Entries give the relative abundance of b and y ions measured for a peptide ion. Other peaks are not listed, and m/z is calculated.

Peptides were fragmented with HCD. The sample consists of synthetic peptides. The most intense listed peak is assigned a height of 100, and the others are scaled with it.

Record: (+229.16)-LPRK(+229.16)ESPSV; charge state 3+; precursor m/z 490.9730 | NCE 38
118.09 26 y1
205.12 21 y2
298.71 10 b3(2+)
302.17 87 y3
343.25 100 b1
389.20 13 y4
541.86 23 b5(2+)
564.83 77 y8(2+)
585.37 18 b6(2+)
596.41 5 b3
677.42 13 b8(2+)
875.50 5 y6

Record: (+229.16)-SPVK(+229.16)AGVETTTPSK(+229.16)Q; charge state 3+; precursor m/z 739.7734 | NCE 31
147.08 2 y1
317.20 39 b1
344.71 17 y4(2+)
395.24 3 y5(2+)
435.79 15 b4(2+)
471.31 14 b5(2+)
499.82 18 b6(2+)
504.33 6 y2
513.32 3 b3
549.36 29 b7(2+)
591.37 6 y3
613.88 49 b8(2+)
664.40 22 b9(2+)
688.42 100 y4
714.93 30 b10(2+)
765.45 48 b11(2+)
789.47 26 y5
853.00 5 y12(2+)
890.51 14 y6
941.62 2 b5
951.06 19 y14(2+)
991.56 18 y7
1097.71 2 b7
1120.60 9 y8
1226.75 3 b8
1276.69 3 y10
1347.73 3 y11

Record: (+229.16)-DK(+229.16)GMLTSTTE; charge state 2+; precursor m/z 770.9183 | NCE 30
148.06 13 y1
249.11 45 y2
345.20 51 b1
350.16 8 y3
437.19 3 y4
502.30 75 b5(2+)
538.24 2 y5
552.83 96 b6(2+)
596.34 98 b7(2+)
646.87 100 b8(2+)
651.32 2 y6
697.39 72 b9(2+)
702.46 5 b2
759.48 6 b3
890.52 14 b4
1003.60 16 b5
1104.65 12 b6
1191.68 6 b7
1196.64 13 y9
1292.73 4 b8

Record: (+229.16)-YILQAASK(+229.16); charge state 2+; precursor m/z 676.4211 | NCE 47
376.28 16 y1
393.23 100 b1
463.31 20 y2
506.32 48 b2
534.34 14 y3
605.38 15 y4
619.40 28 b3
733.44 5 y5
747.46 19 b4
818.50 7 b5
846.52 7 y6
889.53 2 b6
959.61 2 y7
976.57 1 b7

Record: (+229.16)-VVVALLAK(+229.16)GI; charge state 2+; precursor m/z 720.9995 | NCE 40
329.24 100 b1
428.31 75 b2
527.38 45 b3
546.38 28 y3
598.41 53 b4
617.42 33 y4
626.94 15 b8(2+)
655.45 7 b9(2+)
711.50 39 b5
730.50 22 y5
824.58 19 b6
843.59 12 y6
895.62 9 b7
914.62 17 y7
1013.69 12 y8
1112.76 12 y9

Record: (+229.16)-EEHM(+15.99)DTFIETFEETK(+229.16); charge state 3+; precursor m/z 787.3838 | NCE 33
239.17 3 y2(2+)
313.16 16 b3(2+)
359.21 9 b1
376.28 64 y1
386.68 27 b4(2+)
444.19 61 b5(2+)
477.32 90 y2
488.26 14 b2
494.72 100 b6(2+)
568.25 77 b7(2+)
606.37 71 y3
624.79 27 b8(2+)
625.31 54 b3
689.31 29 b9(2+)
735.41 89 y4
739.84 9 b10(2+)
772.35 4 b4
882.48 43 y5
887.38 7 b5
983.52 29 y6
988.42 4 b6
1112.57 26 y7
1135.49 9 b7
1225.65 6 y8
1248.58 4 b8
1377.62 3 b9